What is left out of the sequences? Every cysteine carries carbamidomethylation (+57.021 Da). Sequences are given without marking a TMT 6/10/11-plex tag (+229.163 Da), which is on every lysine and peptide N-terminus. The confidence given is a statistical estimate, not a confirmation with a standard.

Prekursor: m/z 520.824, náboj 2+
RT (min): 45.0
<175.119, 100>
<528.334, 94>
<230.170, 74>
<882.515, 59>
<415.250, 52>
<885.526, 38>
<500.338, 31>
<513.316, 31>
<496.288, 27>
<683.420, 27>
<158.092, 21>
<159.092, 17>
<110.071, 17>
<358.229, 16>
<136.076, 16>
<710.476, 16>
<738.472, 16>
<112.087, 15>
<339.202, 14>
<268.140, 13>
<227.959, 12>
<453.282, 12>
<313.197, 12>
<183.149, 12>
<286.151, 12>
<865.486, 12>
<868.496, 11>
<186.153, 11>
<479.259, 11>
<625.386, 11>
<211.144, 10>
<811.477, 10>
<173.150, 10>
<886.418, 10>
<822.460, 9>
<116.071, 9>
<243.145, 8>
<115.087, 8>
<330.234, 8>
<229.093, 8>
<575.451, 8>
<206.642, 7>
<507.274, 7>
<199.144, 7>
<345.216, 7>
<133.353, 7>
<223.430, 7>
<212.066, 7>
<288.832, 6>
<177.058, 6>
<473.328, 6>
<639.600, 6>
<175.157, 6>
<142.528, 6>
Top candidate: QGLPLQR
Chance of being right: 98%
PTMs: only the fixed ones; Intensity explained: 59%; Precursor neutral mass: 1039.633 Da
Peak assignments:
175.119	y1
513.316	y4
683.420	y6
358.229	b1
415.250	b2
528.334	b3
625.386	b4
738.472	b5
158.092	y1-NH3
286.151	y2-NH3
496.288	y4-NH3
330.234	a1
500.338	a3
710.476	a5
183.149	internal LP-CO
211.144	internal LP
339.202	internal PLQ
112.087	immonium R-NH3
230.170	tag ion

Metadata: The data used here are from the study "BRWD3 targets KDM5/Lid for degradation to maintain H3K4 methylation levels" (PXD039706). Source organism: Drosophila melanogaster. Sample details: material: embryos; time: 18-24 h after egg laying; extract: anti-HA immunoprecipitation; mixed conditions: BRWD3-HA IP and Oregon-R control IP, 3 replicates each. Enzyme: trypsin. Setup: Orbitrap Fusion, HCD.